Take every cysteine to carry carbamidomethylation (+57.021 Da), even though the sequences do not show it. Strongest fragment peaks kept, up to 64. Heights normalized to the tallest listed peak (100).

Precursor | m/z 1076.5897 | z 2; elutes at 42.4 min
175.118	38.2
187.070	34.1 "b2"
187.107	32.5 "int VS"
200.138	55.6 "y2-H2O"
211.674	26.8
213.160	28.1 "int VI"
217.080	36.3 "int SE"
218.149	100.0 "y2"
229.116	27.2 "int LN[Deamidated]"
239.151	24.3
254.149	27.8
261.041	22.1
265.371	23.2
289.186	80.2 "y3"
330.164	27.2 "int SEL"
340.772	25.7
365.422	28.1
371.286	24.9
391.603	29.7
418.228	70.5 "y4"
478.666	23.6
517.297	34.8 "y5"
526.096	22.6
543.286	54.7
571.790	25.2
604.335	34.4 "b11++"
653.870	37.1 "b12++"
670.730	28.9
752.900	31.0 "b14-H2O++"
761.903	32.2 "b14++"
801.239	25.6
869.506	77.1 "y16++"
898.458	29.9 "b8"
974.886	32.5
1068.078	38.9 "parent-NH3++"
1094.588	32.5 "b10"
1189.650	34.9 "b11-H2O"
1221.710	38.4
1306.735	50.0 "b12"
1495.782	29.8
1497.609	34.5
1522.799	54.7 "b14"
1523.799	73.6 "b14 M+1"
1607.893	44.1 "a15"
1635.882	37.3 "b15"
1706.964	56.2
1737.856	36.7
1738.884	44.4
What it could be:
1. EGLN[Deamidated]VEVRPVIVSELVEAAK 0.98
Calculated monoisotopic mass: 2151.1787 Da; Backbone bonds with an ion: 11 of 19; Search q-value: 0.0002; Stretches of unproven order: E1-G2, L3-N4, V5-R8, P9-V10, S13-E14, A19-K20

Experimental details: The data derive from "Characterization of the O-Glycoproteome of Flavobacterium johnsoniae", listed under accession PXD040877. The specimen is from Flavobacterium johnsoniae UW101. The sample: strain: UW101; material: soluble fraction; extract: SDS-PAGE gel bands, trypsin digest. Protease for the digest: trypsin. Run on Orbitrap Fusion Lumos.